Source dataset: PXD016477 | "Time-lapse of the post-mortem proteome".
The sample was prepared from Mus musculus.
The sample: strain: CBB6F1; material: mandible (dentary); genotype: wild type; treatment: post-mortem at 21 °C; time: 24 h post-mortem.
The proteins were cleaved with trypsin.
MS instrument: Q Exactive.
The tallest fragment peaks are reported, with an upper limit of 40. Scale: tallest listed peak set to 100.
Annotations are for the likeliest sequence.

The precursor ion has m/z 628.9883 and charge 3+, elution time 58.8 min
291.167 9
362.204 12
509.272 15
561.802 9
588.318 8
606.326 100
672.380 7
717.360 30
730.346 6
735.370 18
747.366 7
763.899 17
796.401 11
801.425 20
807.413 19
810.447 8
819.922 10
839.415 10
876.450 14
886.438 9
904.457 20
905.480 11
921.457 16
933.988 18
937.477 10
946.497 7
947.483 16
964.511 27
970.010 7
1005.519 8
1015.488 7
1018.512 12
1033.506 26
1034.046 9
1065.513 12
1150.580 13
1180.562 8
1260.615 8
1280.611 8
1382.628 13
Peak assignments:
- y3 +SGK, 291.17
- y4 +A, 362.20
- y5 +F, 509.27
- y6 +P, 606.33
- y7 +E, 735.37
- y8 +W, 921.46
- y10 +GS, 1065.51
- y13 +TSE, 1382.63
- b9, 964.51
- b10 +W, 1150.58
- y6-H2O, 588.32
- y7-H2O, 717.36
- b9-H2O, 946.50
- b9-NH3, 947.48
Candidate peptides:
#1 VFKKTSEGSWEPFASGK, 0.99
Explained intensity: 50%
Backbone bonds with an ion: 8 of 16
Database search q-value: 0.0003
Organism: Mus musculus
Observed mass: 1883.943 Da
Residues the ladder does not order: V1-K4, T5-E7, G8-S9, S15-K17